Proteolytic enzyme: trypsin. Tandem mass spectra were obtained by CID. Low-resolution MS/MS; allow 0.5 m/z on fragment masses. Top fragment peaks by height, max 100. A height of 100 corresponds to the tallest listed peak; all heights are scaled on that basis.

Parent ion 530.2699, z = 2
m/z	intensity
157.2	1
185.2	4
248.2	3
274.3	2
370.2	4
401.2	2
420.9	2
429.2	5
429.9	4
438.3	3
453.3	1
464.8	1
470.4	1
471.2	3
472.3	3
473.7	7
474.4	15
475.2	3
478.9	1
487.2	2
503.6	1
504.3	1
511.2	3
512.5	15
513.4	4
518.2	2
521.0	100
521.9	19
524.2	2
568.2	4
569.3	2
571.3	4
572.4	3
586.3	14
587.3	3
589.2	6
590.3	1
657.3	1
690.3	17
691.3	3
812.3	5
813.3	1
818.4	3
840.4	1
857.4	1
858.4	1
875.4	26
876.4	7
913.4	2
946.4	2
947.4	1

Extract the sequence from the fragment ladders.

The precursor is at m/z 530.2699, its charge is 2+, and its neutral mass is 1058.525 Da.

y series from the C-terminal end, starting value H2O + H+ (19.018):
y2 248.2: +229.2 = a gap (could be D + N, or K/Q + T, in either order)
y4 474.4: +226.2 = a gap (could be E + P, or L/I + L/I, in either order)
y5 589.2: +114.8 = D
y6 690.3: +101.1 = T
y7 818.4: +128.1 = K/Q
y8 875.4: +57.0 = G
y9 946.4: +71.0 = A
How far from the last y ion to MH+? 113.1 = L/I

Beginning at a proton (1.007), read the b ions from the N-terminus:
b2 185.2: +184.2 = a gap (could be A + L/I, or P + S, in either order)
b4 370.2: +185.0 = a gap (could be A + N, or G + K/Q, in either order)
b5 471.2: +101.0 = T
b6 586.3: +115.1 = D
b8 812.3: +226.0 = a gap (could be E + P, or L/I + L/I, in either order)
b9 913.4: +101.1 = T
Beyond the last b ion, up to the whole peptide (MH+, less water): 128.1 = K/Q

Reading, N- to C-terminus: LAG(K/Q)TD[226.0 Da]T(K/Q) (unresolved stretches are given as masses). Read L as L or I.

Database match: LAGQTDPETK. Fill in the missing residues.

226.0 Da is PE, whose residues add up to 226.095.
Peptide mass: 1058.524 Da (calculated).

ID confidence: confident, 99%
Matched peaks:
y2	248.2
y4	474.4
y5	589.2
y6	690.3
y7	818.4
y8	875.4
y8++	438.3
y9	946.4
y9++	473.7
b2	185.2
b4	370.2
b5	471.2
b6	586.3
b8	812.3
b9	913.4
y5-H2O	571.3
y8-H2O++	429.2
b6-H2O	568.2
p-H2O++	521.0
y4 isotope	475.2
b6 isotope	587.3
y5 isotope	590.3
y6 isotope	691.3
b8 isotope	813.3
y8 isotope	876.4
y9 isotope	947.4